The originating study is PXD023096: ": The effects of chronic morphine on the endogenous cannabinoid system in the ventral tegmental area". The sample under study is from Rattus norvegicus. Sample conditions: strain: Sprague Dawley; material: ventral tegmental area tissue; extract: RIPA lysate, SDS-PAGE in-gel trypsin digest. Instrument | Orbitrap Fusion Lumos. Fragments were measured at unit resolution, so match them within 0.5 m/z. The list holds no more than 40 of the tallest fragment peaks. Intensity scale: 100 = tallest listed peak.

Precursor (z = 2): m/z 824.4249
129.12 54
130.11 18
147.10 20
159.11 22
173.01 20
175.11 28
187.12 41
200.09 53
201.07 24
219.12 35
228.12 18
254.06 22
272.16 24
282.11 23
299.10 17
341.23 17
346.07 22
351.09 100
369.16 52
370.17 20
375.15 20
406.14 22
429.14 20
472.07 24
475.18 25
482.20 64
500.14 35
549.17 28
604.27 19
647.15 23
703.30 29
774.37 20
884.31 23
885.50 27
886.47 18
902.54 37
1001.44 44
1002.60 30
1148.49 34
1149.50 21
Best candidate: [Ammonia-loss]-QAVSMFVQAVEEAKK (99%)
Modified residues: ammonia loss on the N-terminus
Cleavages seen: 11 of 14
Source protein: Alpha-aminoadipic semialdehyde dehydrogenase (Aldh7a1, Q64057)
Neutral mass: 1646.835 Da
Residues whose order the peaks leave open: Q1-V3, A13-K14
Matched peaks: y1+ 147.10 | y3+ 346.07 | y4+ 475.18 | y5+ 604.27 | y6+ 703.30 | y7+ 774.37 | y8+ 902.54 | y9+ 1001.44 | y10+ 1148.49 | b3+ 282.11 | b4+ 369.16 | b5+ 500.14 | b6+ 647.15 | y8-H2O+ 884.31 | b4-H2O+ 351.09 | b5-H2O+ 482.20 | a3+ 254.06 | a5+ 472.07 | y9+ iso1 1002.60 | y10+ iso1 1149.50